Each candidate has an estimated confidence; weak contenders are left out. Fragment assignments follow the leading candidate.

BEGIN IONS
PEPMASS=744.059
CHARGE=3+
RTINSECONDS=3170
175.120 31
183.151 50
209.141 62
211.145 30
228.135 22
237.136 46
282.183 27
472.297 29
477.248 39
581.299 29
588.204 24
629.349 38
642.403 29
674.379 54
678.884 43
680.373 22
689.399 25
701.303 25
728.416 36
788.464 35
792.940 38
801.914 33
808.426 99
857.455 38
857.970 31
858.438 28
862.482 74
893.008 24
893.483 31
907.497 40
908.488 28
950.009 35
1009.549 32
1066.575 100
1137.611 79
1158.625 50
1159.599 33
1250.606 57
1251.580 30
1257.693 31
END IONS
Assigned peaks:
y1 +R 175.120
y11 1158.625
y12 +V 1257.693
y12²⁺ 629.349
y13²⁺ +V 678.884
y14²⁺ +V 728.416
y15²⁺ +E 792.940
y16²⁺ +E 857.455
y18²⁺ +NA 950.009
Candidates:
1. MSINAEEVVVGDLVEVK(me)GGDR | 20%
2. MSINAEEVVVGDLVE(me)VKGGDR | 5%
3. MSINAEEVVVGDLVEVKGGD(me)R | 5%
4. MSINAEEVVVGD(me)LVEVKGGDR | 5%
Same sequence; the site is what is uncertain.

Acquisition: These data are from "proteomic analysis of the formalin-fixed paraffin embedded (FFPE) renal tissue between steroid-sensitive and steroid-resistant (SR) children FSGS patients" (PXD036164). The material is from Homo sapiens. Sample details: material: kidney biopsy, formalin-fixed paraffin-embedded; clinical group: focal segmental glomerulosclerosis (children). Enzymatic digestion was performed using trypsin. Acquisition details: instrument Q Exactive HF, fragmentation HCD.